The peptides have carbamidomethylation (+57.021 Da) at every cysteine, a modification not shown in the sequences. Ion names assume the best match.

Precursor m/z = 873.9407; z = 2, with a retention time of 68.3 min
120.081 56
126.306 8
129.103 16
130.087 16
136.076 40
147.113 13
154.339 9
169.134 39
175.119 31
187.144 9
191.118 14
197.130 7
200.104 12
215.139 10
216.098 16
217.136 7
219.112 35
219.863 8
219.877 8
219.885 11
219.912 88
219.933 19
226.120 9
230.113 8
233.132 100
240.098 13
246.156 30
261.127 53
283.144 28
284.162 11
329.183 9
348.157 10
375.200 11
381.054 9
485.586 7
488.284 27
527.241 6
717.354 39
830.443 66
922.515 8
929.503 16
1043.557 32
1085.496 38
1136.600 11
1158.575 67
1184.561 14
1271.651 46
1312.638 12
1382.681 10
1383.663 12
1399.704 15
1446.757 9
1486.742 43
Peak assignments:
y1 +R	175.12
y2 +A	246.16
y3 +E	375.20
y4 +L	488.28
y6 +ND	717.35
y7 +L	830.44
y8 +V	929.50
y9 +N	1043.56
y10 +D	1158.58
y11 +L	1271.65
y12 +Q	1399.70
y13 +S	1486.74
b2 +M[+15.9949]I	261.13
b3 +S	348.16
y12-NH3	1382.68
b2-CH4SO	197.13
b3-CH4SO	284.16
a2	233.13
SQ internal	216.10
ISQ internal	329.18
ID: M[+15.9949]ISQLDNVLNDLEAR
Assignment confidence: 99%
Modifications: oxidation on M1 | Calculated mass: 1745.8618 Da | From protein: Mitochondrial proton/calcium exchanger protein (Letm1, P91927) | Protein's organism: Drosophila melanogaster | Order not fixed by the main ion series: M1-I2, N10-D11

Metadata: Organism: Drosophila melanogaster. Conditions of this sample: material: flight muscle. The digest was prepared with trypsin. MS/MS on Q Exactive HF, fragmentation by HCD.